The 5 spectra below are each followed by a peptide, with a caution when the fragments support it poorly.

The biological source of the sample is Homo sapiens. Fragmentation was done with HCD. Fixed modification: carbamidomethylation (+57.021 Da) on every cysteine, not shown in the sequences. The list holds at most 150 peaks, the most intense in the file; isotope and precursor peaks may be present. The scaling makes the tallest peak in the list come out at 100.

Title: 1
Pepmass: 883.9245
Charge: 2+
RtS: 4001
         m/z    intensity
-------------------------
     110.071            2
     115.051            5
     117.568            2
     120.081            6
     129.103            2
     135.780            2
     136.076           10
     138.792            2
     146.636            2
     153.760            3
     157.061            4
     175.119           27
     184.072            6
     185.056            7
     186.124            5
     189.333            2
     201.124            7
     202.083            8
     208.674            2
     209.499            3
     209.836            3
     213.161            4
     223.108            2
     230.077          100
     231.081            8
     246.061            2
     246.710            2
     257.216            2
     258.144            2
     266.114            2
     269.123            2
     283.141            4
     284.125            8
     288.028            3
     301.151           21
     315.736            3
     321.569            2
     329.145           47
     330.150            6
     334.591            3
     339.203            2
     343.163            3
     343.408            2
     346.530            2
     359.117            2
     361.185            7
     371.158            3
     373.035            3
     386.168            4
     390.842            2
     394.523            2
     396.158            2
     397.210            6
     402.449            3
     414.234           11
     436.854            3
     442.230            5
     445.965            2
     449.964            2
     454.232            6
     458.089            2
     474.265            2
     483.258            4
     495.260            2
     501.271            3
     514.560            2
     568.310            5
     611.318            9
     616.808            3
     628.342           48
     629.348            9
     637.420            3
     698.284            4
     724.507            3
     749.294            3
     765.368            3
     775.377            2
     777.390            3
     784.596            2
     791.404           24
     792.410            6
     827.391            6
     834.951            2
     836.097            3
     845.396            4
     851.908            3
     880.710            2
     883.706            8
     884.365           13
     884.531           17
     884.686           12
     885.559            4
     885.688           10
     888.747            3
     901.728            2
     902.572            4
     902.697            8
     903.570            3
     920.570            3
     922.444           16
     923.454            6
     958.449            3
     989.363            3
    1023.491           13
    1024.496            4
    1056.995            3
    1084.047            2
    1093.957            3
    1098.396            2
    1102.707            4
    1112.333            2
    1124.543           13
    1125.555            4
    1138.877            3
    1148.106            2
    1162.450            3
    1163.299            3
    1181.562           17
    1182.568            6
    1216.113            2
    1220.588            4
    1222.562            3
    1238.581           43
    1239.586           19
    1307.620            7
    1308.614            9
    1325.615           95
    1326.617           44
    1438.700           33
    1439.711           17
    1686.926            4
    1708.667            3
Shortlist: {"NN(deam)VLSGGTTMYPGIADR": "60%", "N(deam)NVLSGGTTMYPGIADR": "40%"}
Same sequence; the site is what is uncertain.
Annotation (top candidate): 115.051 internal GG, 136.076 Imm-Y, 175.119 y1+, 201.124 internal LS, 202.083 a2+, 213.161 internal VL, 230.077 b2+, 231.081 b2+ 13C, 258.144 internal LSG, 301.151 a3+, 329.145 b3+, 330.150 b3+ 13C, 339.203 internal PGIA, 361.185 y3+, 396.158 internal TMY, 414.234 a4+, 442.230 b4+, 454.232 internal PGIAD, 474.265 y4+, 611.318 y6-NH3+, 628.342 y6+, 629.348 y6+ 13C, 791.404 y7+, 792.410 y7+ 13C, 827.391 b9-H2O+, 845.396 b9+, 922.444 y8+, 923.454 y8+ 13C, 1023.491 y9+, 1024.496 y9+ 13C, 1124.543 y10+, 1125.555 y10+ 13C, 1181.562 y11+, 1182.568 y11+ 13C, 1238.581 y12+, 1239.586 y12+ 13C, 1325.615 y13+, 1326.617 y13+ 13C, 1438.700 y14+, 1439.711 y14+ 13C

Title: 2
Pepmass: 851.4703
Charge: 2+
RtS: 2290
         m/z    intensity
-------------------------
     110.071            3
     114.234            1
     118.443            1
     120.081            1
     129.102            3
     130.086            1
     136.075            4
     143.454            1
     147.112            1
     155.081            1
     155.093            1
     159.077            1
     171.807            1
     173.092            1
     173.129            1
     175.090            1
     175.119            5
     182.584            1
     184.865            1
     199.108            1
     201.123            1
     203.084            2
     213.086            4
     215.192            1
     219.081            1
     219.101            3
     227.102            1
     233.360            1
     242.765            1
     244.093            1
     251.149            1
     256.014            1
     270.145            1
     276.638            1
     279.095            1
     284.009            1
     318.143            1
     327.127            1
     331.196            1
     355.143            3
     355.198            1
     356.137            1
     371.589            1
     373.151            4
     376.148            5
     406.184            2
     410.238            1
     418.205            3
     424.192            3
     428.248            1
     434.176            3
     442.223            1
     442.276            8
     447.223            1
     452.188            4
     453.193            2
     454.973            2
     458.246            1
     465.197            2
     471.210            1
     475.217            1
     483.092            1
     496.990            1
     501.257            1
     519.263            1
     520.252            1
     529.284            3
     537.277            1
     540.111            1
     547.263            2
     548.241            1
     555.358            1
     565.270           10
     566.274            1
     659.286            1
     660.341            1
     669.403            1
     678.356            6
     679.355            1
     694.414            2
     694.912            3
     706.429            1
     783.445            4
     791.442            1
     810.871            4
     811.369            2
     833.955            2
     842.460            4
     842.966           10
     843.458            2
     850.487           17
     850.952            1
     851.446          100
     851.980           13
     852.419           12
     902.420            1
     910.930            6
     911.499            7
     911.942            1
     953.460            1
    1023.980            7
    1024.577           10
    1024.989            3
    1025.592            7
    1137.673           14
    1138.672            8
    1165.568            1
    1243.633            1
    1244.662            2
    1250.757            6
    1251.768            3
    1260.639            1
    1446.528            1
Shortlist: {"EANHLLLQNNLPAVR": "99%"}
Annotation: 110.071 Imm-H, 173.092 a2+, 175.119 y1+, 251.149 internal HL, 424.192 a4+, 434.176 b4-H2O+, 442.276 y4+, 452.188 b4+, 453.193 b4+ 13C, 537.277 a5+, 547.263 b5-H2O+, 548.241 b5-NH3+, 555.358 y5+, 565.270 b5+, 566.274 b5+ 13C, 660.341 b6-H2O+, 669.403 y6+, 678.356 b6+, 679.355 b6+ 13C, 694.414 y12++, 694.912 y12++ 13C, 783.445 y7+, 791.442 b7+, 842.460 prec-H2O++, 842.966 prec-NH3++, 911.499 y8+, 1024.577 y9+, 1137.673 y10+, 1138.672 y10+ 13C, 1243.633 b11-NH3+, 1250.757 y11+, 1251.768 y11+ 13C

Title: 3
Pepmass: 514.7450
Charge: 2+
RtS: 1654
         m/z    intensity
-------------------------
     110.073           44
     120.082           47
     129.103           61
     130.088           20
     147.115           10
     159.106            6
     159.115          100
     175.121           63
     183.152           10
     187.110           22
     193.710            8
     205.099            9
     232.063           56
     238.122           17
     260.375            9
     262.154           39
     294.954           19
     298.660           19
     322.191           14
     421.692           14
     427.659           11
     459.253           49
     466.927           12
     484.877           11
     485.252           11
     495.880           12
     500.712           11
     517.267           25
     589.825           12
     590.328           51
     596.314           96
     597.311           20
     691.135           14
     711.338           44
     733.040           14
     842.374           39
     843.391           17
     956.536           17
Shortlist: {"SVMDHHFR": "99%"}
Annotation: 110.073 Imm-H, 120.082 Imm-F, 159.115 a2+, 175.121 y1+, 187.110 b2+, 298.660 y4++, 322.191 y2+, 421.692 y6++, 459.253 y3+, 596.314 y4+, 711.338 y5+, 842.374 y6+

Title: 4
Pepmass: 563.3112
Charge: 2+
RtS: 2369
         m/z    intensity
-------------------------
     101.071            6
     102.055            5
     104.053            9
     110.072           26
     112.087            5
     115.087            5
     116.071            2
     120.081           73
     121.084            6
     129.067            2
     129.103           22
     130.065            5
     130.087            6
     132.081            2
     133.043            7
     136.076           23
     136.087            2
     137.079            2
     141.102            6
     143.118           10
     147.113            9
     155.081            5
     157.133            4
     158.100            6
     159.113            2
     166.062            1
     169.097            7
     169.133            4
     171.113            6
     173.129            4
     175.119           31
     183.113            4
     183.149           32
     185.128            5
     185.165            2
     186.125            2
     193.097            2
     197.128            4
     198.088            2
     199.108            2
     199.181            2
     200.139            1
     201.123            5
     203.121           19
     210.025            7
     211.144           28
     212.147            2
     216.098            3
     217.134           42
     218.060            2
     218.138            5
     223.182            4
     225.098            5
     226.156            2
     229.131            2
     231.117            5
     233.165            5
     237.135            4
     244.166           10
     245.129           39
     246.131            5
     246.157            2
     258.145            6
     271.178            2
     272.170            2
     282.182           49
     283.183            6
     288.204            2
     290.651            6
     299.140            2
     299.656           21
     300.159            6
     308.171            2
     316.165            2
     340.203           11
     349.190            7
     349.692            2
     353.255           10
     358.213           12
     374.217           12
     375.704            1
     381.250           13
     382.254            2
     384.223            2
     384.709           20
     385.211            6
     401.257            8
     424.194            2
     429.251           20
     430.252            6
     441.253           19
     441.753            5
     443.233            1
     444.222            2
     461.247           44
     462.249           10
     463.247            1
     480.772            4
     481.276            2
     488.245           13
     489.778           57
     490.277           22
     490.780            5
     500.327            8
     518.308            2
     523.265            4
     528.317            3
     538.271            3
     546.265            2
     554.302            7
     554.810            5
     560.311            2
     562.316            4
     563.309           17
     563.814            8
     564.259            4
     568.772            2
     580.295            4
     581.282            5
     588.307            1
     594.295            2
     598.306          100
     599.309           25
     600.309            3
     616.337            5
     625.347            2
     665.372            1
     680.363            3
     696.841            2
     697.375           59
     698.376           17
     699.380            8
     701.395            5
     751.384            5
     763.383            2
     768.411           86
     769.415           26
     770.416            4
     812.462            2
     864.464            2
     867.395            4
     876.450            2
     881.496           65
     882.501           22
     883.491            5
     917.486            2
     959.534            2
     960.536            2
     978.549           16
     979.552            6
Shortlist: {"FPLAVHSGAAR": "99%"}
Annotation: 101.071 internal GA-CO, 110.072 Imm-H, 112.087 Imm-R-NH3, 120.081 Imm-F, 121.084 Imm-F 13C, 129.067 internal GA, 143.118 internal AV-CO, 157.133 internal LA-CO, 171.113 internal AV, 175.119 y1+, 183.149 internal PL-CO, 185.128 internal LA, 198.088 internal SGA-H2O, 211.144 internal PL, 212.147 internal PL 13C, 216.098 internal SGA, 217.134 a2+, 218.138 a2+ 13C, 225.098 internal HS, 229.131 y2-NH3+, 237.135 internal VH, 245.129 b2+, 246.131 b2+ 13C, 246.157 y2+, 282.182 internal PLA, 283.183 internal PLA 13C, 290.651 y6-H2O++, 299.656 y6++, 300.159 y6++ 13C, 308.171 internal AVH, 340.203 b3-H2O+, 349.190 y7++, 349.692 y7++ 13C, 358.213 b3+, 374.217 y4+, 375.704 y8-H2O++, 381.250 internal PLAV, 382.254 internal PLAV 13C, 384.709 y8++, 385.211 y8++ 13C, 401.257 a4+, 429.251 b4+, 430.252 b4+ 13C, 441.253 y9++, 441.753 y9++ 13C, 443.233 y5-H2O+, 444.222 y5-NH3+, 461.247 y5+, 462.249 y5+ 13C, 480.772 y10-H2O++, 481.276 y10-H2O++ 13C, 489.778 y10++, 490.277 y10++ 13C, 490.780 y10++ 13C2, 500.327 a5+, 518.308 internal PLAVH, 528.317 b5+, 554.302 prec-H2O++, 563.309 prec++, 563.814 prec++ 13C, 580.295 y6-H2O+, 581.282 y6-NH3+, 598.306 y6+, 599.309 y6+ 13C, 600.309 y6+ 13C2, 665.372 b6+, 697.375 y7+, 698.376 y7+ 13C, 699.380 y7+ 13C2, 751.384 y8-NH3+, 768.411 y8+, 769.415 y8+ 13C, 770.416 y8+ 13C2, 864.464 y9-NH3+, 881.496 y9+, 882.501 y9+ 13C, 978.549 y10+, 979.552 y10+ 13C

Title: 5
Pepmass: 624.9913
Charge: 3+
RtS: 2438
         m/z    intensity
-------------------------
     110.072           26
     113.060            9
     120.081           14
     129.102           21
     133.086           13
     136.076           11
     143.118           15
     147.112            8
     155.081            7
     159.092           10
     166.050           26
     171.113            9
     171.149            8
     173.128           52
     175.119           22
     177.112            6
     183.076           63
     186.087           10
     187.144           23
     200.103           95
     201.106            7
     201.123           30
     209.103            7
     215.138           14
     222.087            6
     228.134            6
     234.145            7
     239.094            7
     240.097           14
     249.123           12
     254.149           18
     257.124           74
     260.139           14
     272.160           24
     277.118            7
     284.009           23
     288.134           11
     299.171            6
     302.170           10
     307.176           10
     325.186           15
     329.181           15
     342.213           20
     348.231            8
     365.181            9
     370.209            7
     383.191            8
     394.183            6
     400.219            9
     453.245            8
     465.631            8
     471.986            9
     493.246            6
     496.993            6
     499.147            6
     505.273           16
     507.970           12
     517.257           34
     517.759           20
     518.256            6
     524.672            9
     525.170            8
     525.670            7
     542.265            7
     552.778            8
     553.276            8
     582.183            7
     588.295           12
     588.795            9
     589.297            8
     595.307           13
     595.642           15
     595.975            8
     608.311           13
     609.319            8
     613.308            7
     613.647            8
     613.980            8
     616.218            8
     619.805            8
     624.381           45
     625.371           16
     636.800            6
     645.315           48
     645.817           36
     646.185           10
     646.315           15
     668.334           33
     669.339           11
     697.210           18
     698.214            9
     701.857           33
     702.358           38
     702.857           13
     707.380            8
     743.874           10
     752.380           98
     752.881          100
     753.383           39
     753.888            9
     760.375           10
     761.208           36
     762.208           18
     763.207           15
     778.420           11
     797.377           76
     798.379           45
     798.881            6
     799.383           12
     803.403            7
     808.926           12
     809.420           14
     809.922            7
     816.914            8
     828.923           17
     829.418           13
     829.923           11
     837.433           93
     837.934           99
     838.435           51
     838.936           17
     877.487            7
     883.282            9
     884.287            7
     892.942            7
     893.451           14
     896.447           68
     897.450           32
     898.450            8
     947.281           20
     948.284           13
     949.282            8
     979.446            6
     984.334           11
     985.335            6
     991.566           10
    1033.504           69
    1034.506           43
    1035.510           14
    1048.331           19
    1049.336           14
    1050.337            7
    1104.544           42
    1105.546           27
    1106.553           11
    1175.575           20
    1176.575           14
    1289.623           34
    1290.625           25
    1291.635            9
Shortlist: {"(carb)-RGITINAAHVEYSTAAR": "99%"}
Annotation: 110.072 Imm-H, 136.076 Imm-Y, 175.119 y1+, 254.149 internal GIT-H2O, 257.124 internal NAA, 272.160 internal GIT, 299.171 internal INA, 329.181 internal TIN, 370.209 internal INAA, 394.183 internal NAAH, 400.219 internal TINA, 505.273 y5+, 517.257 y9++, 517.759 y9++ 13C, 518.256 y9++ 13C2, 552.778 y10++, 553.276 y10++ 13C, 588.295 y11++, 588.795 y11++ 13C, 589.297 y11++ 13C2, 636.800 y12-NH3++, 645.315 y12++, 645.817 y12++ 13C, 646.315 y12++ 13C2, 668.334 y6+, 669.339 y6+ 13C, 701.857 y13++, 702.358 y13++ 13C, 702.857 y13++ 13C2, 743.874 y14-NH3++, 752.380 y14++, 752.881 y14++ 13C, 753.383 y14++ 13C2, 753.888 y14++ 13C3, 797.377 y7+, 798.379 y7+ 13C, 799.383 y7+ 13C2, 808.926 y15++, 828.923 y16-NH3++, 829.418 y16-NH3++ 13C, 829.923 y16-NH3++ 13C2, 837.433 y16++, 837.934 y16++ 13C, 838.435 y16++ 13C2, 838.936 y16++ 13C3, 896.447 y8+, 897.450 y8+ 13C, 898.450 y8+ 13C2, 1033.504 y9+, 1034.506 y9+ 13C, 1035.510 y9+ 13C2, 1104.544 y10+, 1105.546 y10+ 13C, 1106.553 y10+ 13C2, 1175.575 y11+, 1176.575 y11+ 13C, 1289.623 y12+, 1290.625 y12+ 13C, 1291.635 y12+ 13C2